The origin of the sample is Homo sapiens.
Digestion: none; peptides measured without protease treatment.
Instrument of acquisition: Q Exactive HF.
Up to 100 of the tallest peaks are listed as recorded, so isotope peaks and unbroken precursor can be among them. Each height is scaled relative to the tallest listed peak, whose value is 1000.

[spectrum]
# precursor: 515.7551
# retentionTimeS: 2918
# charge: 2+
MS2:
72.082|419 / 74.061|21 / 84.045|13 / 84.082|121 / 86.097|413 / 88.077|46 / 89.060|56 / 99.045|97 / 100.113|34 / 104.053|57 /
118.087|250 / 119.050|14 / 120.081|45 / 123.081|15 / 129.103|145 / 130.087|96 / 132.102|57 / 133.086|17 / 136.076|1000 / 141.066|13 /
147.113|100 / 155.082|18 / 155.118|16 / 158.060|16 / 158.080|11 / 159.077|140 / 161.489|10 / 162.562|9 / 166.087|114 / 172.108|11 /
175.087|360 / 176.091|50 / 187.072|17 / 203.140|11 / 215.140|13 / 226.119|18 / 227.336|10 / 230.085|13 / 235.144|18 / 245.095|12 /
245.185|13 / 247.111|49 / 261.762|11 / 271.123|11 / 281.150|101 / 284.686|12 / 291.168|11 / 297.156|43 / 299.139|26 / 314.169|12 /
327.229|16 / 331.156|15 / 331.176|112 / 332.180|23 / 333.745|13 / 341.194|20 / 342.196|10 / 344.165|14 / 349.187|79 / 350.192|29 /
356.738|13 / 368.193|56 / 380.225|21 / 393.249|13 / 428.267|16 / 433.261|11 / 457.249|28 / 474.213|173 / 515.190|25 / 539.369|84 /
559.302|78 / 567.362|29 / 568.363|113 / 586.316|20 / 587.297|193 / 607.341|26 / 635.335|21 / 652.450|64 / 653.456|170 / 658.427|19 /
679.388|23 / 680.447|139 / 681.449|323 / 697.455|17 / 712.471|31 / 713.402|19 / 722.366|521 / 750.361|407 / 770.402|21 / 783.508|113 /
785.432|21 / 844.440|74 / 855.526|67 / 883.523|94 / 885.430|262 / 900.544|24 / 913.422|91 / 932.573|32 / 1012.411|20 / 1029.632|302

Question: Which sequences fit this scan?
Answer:
  DAMRLYYV, confident, 99%

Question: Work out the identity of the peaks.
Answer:
72.082  imm(V)
86.097  imm(L/I)
104.053  imm(M)
118.087  y1
136.076  imm(Y)
159.077  a2
187.072  b2
281.150  y2
474.213  b4
559.302  a5
587.297  b5
713.402  y5
722.366  a6
750.361  b6
844.440  y6
885.430  a7
913.422  b7

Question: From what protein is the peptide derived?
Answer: DNA-directed RNA polymerase II subunit RPB9 (POLR2I, P36954), residues 106 to 113.

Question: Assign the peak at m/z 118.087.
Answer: m/z 118.087 is labelled y1, which refers to the last residue (V), charge 1+.